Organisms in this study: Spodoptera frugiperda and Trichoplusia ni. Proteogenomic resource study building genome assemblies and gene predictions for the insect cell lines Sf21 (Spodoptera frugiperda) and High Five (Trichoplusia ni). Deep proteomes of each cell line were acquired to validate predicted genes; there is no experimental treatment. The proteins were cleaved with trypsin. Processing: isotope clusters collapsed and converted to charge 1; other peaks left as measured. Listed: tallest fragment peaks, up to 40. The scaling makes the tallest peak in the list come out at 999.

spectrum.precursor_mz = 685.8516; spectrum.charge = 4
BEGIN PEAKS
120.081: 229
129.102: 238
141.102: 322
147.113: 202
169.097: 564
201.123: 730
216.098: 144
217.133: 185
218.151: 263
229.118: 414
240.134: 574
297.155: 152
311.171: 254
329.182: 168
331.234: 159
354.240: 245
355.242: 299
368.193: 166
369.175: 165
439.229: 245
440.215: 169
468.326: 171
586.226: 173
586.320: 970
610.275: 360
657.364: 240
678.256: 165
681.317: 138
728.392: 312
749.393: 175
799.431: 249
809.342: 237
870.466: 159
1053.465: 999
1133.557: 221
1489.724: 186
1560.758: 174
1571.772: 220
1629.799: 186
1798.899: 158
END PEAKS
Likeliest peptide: not identified
Measured neutral mass: 2739.377 Da